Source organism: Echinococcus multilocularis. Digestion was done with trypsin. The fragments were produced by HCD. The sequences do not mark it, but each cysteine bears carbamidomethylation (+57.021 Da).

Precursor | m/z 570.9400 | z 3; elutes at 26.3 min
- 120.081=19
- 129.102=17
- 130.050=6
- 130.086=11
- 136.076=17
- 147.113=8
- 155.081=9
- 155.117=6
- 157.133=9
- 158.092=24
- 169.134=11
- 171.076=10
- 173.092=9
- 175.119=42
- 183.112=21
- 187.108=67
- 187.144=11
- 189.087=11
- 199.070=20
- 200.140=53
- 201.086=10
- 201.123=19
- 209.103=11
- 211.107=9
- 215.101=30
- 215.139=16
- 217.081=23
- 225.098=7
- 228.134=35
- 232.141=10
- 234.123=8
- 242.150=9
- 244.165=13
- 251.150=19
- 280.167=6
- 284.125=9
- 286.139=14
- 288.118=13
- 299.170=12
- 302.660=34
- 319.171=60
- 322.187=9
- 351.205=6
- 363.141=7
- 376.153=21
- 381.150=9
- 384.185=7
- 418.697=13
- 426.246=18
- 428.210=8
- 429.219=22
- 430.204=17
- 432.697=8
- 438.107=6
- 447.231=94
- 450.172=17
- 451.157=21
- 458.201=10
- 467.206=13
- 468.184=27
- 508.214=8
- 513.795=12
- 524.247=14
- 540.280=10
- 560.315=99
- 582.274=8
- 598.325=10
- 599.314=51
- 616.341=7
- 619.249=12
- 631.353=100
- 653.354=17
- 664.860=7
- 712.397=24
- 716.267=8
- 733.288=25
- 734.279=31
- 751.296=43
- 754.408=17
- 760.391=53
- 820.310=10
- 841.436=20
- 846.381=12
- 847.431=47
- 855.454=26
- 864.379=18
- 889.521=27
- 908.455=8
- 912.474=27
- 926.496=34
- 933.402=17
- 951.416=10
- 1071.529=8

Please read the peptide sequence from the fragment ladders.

The precursor's neutral mass is 1709.798 Da, given m/z 570.9400 and charge 3+.

y ladder, starting at 19.018 for water plus a proton, read from the C-terminus:
y1 175.119: +156.101 = R
y2 232.141: +57.022 = G
y3 319.171: +87.030 = S
y4 447.231: +128.060 = Q
y5 560.315: +113.084 = L/I
y6 631.353: +71.038 = A
y7 760.391: +129.038 = E
y8 847.431: +87.040 = S
From the final y ion to the full peptide (MH+): 863.37 = an open gap

We read the b series from the N-terminus, starting from a proton (1.007):
b ion 381.150: +380.143 = an open gap
b ion 468.184: +87.034 = S
b ion 751.296: +283.112 = an open gap
b ion 864.379: +113.083 = L/I
b ion 951.416: +87.037 = S

These singly charged ions give only part of the sequence: {380.143}S{283.112}LSEALQSGR. L is written for L/I.

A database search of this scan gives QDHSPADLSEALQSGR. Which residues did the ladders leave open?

380.143 = QDH (calculated 380.144)
283.112 = PAD (calculated 283.117)
Total: 1709.797 Da calculated, 1709.798 Da from the precursor.

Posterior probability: 99%
Identified fragments:
  175.12 y1+
  232.14 y2+
  319.17 y3+
  447.23 y4+
  560.32 y5+
  631.35 y6+
  760.39 y7+
  847.43 y8+
  381.15 b3+
  468.18 b4+
  751.30 b7+
  376.15 b7++
  864.38 b8+
  432.70 b8++
  951.42 b9+
  158.09 y1-NH3+
  429.22 y4-H2O+
  430.20 y4-NH3+
  363.14 b3-H2O+
  450.17 b4-H2O+
  451.16 b4-NH3+
  619.25 b6-NH3+
  733.29 b7-H2O+
  734.28 b7-NH3+
  846.38 b8-H2O+
  933.40 b9-H2O+
  467.21 b9-H2O++
  173.09 EA-CO internal
  183.11 LS-H2O internal
  189.09 SE-CO internal
  199.07 SE-H2O internal
  201.09 EA internal
  201.12 LS internal
  217.08 SE internal
  225.10 HS internal
  242.15 LQ internal
  284.13 PAD internal
  288.12 SEA internal